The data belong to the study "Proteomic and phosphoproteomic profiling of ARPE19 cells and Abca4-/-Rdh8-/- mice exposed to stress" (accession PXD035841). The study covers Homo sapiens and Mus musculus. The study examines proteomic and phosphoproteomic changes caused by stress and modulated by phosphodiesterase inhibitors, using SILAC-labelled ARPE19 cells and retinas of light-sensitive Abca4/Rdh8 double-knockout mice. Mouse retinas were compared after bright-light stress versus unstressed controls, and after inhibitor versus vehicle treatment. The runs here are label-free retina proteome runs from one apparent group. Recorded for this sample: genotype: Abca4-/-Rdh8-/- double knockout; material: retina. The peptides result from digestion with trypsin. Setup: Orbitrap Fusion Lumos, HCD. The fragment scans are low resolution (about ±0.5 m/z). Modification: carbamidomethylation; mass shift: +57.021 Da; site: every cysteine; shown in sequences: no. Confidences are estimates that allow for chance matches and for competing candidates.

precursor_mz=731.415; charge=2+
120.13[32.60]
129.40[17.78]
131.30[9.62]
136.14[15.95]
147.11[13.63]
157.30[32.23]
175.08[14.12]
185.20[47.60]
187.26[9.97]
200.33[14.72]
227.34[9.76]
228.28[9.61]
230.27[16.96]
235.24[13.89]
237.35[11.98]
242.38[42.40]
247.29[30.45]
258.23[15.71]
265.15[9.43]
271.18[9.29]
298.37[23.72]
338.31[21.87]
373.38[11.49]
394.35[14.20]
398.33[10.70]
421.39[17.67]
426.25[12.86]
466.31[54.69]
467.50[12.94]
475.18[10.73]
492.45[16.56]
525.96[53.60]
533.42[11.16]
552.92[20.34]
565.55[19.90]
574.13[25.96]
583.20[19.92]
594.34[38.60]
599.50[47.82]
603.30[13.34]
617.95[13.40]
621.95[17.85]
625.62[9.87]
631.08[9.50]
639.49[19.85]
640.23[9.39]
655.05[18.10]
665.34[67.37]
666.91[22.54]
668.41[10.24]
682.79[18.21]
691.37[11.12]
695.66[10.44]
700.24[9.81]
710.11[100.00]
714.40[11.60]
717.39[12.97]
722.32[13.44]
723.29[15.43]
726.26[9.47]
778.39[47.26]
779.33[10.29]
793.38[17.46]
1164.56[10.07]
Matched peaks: y1 (175.08), y2 (338.31), y4 (466.31), y5 (594.34), y6 (665.34), y7 (778.39), y10 (1164.56), y11 2+ (639.49), b2 (185.20), b3 (298.37), b4 (426.25), a4 (398.33), a2 or y1-H2O (157.30), immonium Y (136.14), y4 M+1 (467.50), y7 M+1 (779.33)
Rank 1: ALLQSK[Carbamyl]LAQGAYR
Conf.: 0.90
Modified residues: carbamylation on K6 | Calculated mass: 1460.8100 Da | Intensity explained: 33% | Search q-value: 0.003 | Protein: Retinol-binding protein 3 (Rbp3, P49194) | Residues: 660-672 | Taxon: Mus musculus | Measured neutral mass: 1460.815 Da | Residues the ladder does not order: A1-L2, S5-K6, G10-A11